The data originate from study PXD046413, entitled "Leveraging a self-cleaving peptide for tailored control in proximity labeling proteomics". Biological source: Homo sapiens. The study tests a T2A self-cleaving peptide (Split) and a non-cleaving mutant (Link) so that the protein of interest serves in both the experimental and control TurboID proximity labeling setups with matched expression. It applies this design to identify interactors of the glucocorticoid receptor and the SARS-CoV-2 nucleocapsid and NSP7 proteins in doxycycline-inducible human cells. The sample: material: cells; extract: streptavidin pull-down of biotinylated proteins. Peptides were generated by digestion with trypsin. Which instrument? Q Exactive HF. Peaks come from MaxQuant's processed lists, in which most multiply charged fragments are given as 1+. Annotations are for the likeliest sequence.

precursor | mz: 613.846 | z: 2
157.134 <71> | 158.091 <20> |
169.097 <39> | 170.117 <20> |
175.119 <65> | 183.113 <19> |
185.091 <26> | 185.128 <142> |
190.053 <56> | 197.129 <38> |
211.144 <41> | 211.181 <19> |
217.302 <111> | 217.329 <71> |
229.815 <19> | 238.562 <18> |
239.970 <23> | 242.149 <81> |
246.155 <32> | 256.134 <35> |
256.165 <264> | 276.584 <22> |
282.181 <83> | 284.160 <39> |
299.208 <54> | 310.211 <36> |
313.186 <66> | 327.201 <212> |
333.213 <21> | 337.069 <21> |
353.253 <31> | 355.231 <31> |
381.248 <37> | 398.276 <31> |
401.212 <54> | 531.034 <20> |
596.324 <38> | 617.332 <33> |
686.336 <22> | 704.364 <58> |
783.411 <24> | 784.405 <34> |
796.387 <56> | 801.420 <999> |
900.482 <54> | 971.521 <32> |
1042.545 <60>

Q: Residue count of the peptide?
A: The peptide has 13 residues.

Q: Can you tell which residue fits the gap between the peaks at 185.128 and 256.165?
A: For a gap of 71.037, the match is alanine (A), with residue mass 71.037.

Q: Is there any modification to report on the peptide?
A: Modifications to report: none.

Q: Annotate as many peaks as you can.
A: {"y1": 175.12, "y6": 617.33, "y7": 704.36, "y8": 801.42, "y8^2+": 401.21, "y9": 900.48, "y10": 971.52, "y11": 1042.55, "b2": 185.13, "b3": 256.17, "b4": 327.20, "y1-NH3": 158.09, "y8-H2O": 783.41, "a2": 157.13, "a4": 299.21, "internal PS": 185.09, "internal VP": 197.13, "internal AAV": 242.15, "internal VPS": 284.16, "internal LAAV": 355.23}

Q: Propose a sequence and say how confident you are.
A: ALAAVPSAGSVQR
Match confidence: 99%
Other contenders: none

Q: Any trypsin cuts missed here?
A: It has none.

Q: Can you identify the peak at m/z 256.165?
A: The signal at m/z 256.165 corresponds to b3, namely the first 3 residues (ALA), charge 1+.